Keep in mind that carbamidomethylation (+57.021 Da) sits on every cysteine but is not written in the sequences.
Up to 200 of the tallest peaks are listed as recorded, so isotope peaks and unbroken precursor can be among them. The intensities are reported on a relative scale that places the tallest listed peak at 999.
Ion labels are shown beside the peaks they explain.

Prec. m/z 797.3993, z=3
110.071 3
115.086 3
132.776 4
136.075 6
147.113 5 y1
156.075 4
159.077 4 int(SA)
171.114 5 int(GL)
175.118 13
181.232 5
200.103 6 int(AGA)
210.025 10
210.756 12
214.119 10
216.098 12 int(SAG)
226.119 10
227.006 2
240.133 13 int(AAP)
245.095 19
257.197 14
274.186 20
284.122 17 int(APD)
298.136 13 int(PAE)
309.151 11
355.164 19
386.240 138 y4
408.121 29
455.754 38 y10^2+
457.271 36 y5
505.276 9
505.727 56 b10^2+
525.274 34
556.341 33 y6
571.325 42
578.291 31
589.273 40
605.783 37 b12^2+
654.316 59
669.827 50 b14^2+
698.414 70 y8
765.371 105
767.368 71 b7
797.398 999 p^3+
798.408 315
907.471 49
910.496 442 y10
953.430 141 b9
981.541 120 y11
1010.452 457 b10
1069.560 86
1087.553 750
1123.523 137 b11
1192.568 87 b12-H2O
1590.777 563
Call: RPAEPTDADGLSAGAAPDAAVAPAAK (prob. 0.90)
PTMs: none
Calculated mass: 2389.1874 Da
Precursor error: -4.7 ppm
Intensity explained: 57%
Cleavages seen: 13 of 25
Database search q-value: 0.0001
Protein: Uncharacterized protein (CHLRE_02g117900v5, A0A2K3E3F4)
Location: 14-39
Taxon: Chlamydomonas reinhardtii
Observed mass: 2389.176 Da
Order taken from the database: R1-D7, A8-D9, A13-G14, P17-D18, P23-A25

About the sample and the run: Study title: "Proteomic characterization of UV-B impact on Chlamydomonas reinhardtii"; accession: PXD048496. The sample under study is from Chlamydomonas reinhardtii. Sample details: material: cells, membrane-enriched pellet; treatment: control (UV-B blocked); time: 16 h; medium: High Salt Medium. Proteins were subjected to digestion with trypsin. MS instrument: Q Exactive HF.